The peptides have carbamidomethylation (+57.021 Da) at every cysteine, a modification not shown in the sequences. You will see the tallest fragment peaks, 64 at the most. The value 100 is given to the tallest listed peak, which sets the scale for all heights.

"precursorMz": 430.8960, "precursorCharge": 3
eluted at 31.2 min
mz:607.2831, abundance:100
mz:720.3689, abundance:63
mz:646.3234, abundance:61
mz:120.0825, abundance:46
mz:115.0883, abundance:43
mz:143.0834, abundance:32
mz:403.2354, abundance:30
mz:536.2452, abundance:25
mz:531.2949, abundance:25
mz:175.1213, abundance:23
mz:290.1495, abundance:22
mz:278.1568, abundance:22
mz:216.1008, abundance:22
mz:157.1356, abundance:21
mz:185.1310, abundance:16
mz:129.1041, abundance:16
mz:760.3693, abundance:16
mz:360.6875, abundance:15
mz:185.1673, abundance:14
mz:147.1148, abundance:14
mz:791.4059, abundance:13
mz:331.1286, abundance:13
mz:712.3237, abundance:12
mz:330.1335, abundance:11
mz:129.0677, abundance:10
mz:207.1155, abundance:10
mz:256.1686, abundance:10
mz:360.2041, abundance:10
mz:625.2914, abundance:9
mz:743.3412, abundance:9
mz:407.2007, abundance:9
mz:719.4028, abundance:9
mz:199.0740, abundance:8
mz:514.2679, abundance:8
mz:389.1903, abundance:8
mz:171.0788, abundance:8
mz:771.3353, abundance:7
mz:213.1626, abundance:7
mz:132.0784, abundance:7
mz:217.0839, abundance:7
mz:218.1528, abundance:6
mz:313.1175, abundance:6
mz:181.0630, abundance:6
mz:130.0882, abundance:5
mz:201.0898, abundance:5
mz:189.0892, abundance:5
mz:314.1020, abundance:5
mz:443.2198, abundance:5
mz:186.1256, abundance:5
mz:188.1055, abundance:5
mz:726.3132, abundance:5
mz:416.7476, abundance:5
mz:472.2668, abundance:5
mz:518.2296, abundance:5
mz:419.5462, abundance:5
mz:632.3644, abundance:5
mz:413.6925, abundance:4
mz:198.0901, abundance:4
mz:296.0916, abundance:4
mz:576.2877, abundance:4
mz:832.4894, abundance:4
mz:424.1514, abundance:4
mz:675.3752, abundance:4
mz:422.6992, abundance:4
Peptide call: NQSELSDELKK, fairly confident, 90%
Mods: none | Calculated mass: 1289.6463 Da | Error: +15.4 ppm | Cleavages seen: 4 of 10 | Neutral mass: 1289.666 Da
Interpreted peaks: 147.1148 = y1; 632.3644 = y5; 719.4028 = y6; 360.2041 = y6++; 832.4894 = y7; 416.7476 = y7++; 129.1041 = y1-H2O; 130.0882 = y1-NH3; 472.2668 = y8-H2O++; 313.1175 = b3-NH3
Probably mixed in: AAIAEEMK/2 at m/z 431.73, with 143.0834 = b2; 256.1686 = b3; 278.1568 = y2; 407.2007 = y3; 536.2452 = y4; 607.2831 = y5; 720.3689 = y6; 791.4059 = y7

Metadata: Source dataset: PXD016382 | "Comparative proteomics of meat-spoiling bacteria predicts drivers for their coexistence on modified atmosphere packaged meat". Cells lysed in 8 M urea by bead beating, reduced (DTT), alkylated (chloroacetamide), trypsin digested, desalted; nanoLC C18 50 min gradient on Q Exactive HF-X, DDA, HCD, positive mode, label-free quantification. Sample details: material: bacterial cells; medium: meat simulation medium; time: exponential growth phase. The digestion used trypsin. Instrument: Q Exactive HF-X; fragmentation: HCD.